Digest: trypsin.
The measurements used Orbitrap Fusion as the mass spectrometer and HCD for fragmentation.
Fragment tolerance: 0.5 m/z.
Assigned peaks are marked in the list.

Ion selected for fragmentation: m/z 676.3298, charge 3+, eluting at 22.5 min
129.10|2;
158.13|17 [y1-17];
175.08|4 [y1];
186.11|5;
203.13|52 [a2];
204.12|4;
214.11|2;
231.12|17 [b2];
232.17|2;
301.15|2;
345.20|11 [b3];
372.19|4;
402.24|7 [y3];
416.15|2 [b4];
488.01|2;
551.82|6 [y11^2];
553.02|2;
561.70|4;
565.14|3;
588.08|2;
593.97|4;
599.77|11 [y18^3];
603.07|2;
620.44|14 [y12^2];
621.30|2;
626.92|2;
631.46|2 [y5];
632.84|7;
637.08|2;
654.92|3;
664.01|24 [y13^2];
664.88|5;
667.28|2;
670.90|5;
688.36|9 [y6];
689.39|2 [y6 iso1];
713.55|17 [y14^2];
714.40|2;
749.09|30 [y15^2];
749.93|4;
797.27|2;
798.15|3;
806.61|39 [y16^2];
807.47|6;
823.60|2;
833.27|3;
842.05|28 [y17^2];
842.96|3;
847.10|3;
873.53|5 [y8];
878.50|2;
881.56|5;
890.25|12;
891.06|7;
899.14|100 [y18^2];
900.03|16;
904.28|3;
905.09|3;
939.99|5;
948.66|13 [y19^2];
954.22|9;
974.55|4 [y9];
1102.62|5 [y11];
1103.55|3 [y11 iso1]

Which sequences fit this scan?
1. MVNADAVSHGATGKGNDQVR (confident, 99%)

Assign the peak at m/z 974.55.
mz=974.55; ion=y9; description=the last 9 residues (TGKGNDQVR), charge 1+